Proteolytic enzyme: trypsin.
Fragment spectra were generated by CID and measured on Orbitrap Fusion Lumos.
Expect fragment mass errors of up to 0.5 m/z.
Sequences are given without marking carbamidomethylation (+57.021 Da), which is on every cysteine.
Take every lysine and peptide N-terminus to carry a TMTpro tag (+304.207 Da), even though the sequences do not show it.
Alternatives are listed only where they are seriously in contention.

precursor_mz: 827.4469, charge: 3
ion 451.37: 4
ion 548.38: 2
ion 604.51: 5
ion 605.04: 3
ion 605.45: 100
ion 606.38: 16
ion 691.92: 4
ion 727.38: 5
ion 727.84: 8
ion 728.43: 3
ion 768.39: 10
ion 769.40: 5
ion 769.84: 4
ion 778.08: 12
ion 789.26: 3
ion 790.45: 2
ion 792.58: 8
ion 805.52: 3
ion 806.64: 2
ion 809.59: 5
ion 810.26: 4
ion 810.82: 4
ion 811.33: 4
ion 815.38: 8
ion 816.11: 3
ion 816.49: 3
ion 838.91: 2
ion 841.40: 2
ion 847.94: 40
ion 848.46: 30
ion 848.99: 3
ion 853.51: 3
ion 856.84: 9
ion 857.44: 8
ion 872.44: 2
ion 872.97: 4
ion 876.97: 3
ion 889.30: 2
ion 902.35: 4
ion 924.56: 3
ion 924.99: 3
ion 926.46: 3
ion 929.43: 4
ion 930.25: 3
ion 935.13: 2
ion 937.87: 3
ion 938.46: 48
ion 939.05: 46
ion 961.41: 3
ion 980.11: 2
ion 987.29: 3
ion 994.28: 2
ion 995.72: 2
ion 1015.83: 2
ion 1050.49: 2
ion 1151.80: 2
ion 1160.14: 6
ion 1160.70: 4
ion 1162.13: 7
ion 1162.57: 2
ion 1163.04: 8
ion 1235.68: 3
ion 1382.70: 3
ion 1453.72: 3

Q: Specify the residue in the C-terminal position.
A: That is lysine (K).

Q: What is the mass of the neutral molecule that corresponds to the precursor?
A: Taking the proton mass 1.00728 off the m/z and then multiplying by 3 gives 2479.319 Da.

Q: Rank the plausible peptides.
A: {"WSTISENLFATTGYPGK": "confident, 99%"}

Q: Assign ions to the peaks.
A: y3 605.45, b14++ 938.46, b13-H2O++ 847.94, y3 M+1 606.38, b11++ 778.08, y4 768.39, b13++ 856.84, y4 M+1 769.40, y1 451.37, b9++ 691.92, b9 1382.70, y6 926.46, b8 1235.68, b10 1453.72, y16++ 995.72

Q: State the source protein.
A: Nucleoporin Nup37 (NUP37, Q8NFH4), residues 259 to 275.